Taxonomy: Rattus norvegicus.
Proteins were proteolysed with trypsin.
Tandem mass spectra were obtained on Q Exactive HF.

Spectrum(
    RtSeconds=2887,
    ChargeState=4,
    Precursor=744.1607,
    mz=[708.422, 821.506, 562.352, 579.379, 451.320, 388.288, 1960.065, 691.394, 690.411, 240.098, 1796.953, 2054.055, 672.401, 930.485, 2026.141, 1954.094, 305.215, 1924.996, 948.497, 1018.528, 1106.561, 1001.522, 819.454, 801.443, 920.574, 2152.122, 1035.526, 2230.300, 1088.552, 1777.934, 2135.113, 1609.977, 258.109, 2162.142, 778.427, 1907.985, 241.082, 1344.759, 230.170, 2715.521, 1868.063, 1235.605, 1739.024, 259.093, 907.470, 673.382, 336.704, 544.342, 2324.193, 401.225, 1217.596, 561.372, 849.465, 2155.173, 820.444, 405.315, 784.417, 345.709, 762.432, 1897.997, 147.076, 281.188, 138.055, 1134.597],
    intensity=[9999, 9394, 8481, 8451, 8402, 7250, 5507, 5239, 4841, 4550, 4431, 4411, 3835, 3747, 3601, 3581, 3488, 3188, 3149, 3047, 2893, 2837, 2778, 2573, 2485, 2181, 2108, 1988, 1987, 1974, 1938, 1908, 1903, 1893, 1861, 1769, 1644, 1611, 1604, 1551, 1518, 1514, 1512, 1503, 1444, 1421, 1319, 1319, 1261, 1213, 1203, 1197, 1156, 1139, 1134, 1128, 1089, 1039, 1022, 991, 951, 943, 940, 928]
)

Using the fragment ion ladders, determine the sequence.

The uncharged mass of the precursor at m/z 744.1607 (4+) is 2972.614 Da.

The y ions, taken from the C-terminus, build up from water plus a proton (19.018):
y1 451.320: +432.302 = K(+304.21)
y2 579.379: +128.059 = Q
y3 708.422: +129.043 = E
y4 821.506: +113.084 = L/I
y5 920.574: +99.068 = V
y? 1609.977: +689.403 = residues not identified by this step
y? 1739.024: +129.047 = E
y? 1868.063: +129.039 = E
y? 2026.141: +158.078 = possibly A + S, or G + T (order not shown)
y? 2155.173: +129.032 = E
MH+ - last y ion: 818.45 = residues not identified by this step

The b ions, taken from the N-terminus, build up from a proton (1.007):
b2 258.109: +257.102 = possibly A + W, or C(+57.02) + P, or E + Q (order not shown)
b3 690.411: +432.302 = K(+304.21)
b4 819.454: +129.043 = E
b5 948.497: +129.043 = E
b7 1106.561: +158.064 = possibly A + S, or G + T (order not shown)
b8 1235.605: +129.044 = E
b10 1796.953: +561.348 = possibly E + K(+304.21) (order not shown)
b12 2054.055: +257.102 = possibly A + W, or C(+57.02) + P, or E + Q (order not shown)

The complement of y 1609.977 lies 432.30 from b 1796.953: K(+304.21)

Partial sequence: <257.102>K[TMTpro]EE<158.064>EEK[TMTpro]<257.102>VLEQK[TMTpro]. Any L could be I.

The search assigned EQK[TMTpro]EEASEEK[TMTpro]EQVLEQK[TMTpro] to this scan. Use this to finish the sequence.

- EQ: calculated 257.101, observed 257.102
- AS: calculated 158.069, observed 158.064
- EQ: calculated 257.101, observed 257.102
The whole peptide comes to 2972.612 Da, against 2972.614 measured.

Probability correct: 99%
Annotated peaks:
m/z 240.10: b2-H2O
m/z 241.08: b2-NH3
m/z 258.11: b2
m/z 259.09: int(EE)
m/z 305.22: cleaved tag
m/z 336.70: b3-H2O 2+
m/z 345.71: b3 2+
m/z 401.23: b4-H2O 2+
m/z 451.32: y1
m/z 561.37: y2-H2O
m/z 562.35: y2-NH3
m/z 579.38: y2
m/z 672.40: b3-H2O
m/z 673.38: b3-NH3
m/z 690.41: b3
m/z 691.39: y3-NH3
m/z 708.42: y3
m/z 762.43: int(K[TMTpro]EEA)
m/z 778.43: int(SEEK[TMTpro])
m/z 801.44: b4-H2O
m/z 819.45: b4
m/z 820.44: int(EEK[TMTpro]E)
m/z 821.51: y4
m/z 920.57: y5
m/z 930.49: b5-H2O
m/z 948.50: b5
m/z 1001.52: b6-H2O
m/z 1018.53: b12-H2O 2+
m/z 1088.55: b7-H2O
m/z 1106.56: b7
m/z 1217.60: b8-H2O
m/z 1235.61: b8
m/z 1609.98: y8
m/z 1739.02: y9
m/z 1796.95: b10
m/z 1868.06: y10
m/z 1907.99: b11-H2O
m/z 2026.14: y12
m/z 2054.06: b12
m/z 2135.11: b13-H2O
m/z 2155.17: y13